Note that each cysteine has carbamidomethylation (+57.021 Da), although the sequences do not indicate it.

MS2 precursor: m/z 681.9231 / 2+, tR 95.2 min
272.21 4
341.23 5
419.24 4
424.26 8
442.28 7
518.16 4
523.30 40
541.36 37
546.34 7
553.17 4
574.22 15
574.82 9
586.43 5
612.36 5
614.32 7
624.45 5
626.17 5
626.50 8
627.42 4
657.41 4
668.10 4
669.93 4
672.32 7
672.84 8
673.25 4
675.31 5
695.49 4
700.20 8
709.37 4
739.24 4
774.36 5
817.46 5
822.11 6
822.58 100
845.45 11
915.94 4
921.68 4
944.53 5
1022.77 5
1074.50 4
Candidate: AAVVTVPLPVLQR
Conf.: fairly high
Alternative assignments: n/a
Chemical formula: C63H111N17O16 | Calculated monoisotopic mass: 1361.8395 Da | Cleavages seen: 4 of 12 | Protein: Amine oxidase (AB1Y20_001243, A0AB34KCT6) | Neutral mass: 1361.832 Da | Stretches of unproven order: A1-V4, P7-L8, P9-R13
Fragment assignments: 822.58 [y7], 523.30 [b6-H2O], 541.36 [b6], 424.26 [b5-H2O], 442.28 [b5], 612.36 [y5], 341.23 [b4], 1022.77 [y9], 921.68 [y8]

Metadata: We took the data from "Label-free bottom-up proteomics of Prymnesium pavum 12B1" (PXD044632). Species: Prymnesium parvum. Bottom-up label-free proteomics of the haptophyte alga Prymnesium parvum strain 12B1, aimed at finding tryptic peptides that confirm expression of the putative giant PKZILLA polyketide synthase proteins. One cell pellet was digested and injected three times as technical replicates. Sample details: strain: 12B1; material: lyophilized cell pellet; extract: tryptic peptides (urea/SDS lysate). Enzymatic digestion was performed using trypsin. Fragmentation: CID; instrument: Orbitrap Fusion. The fragment scans are low resolution (about ±0.5 m/z).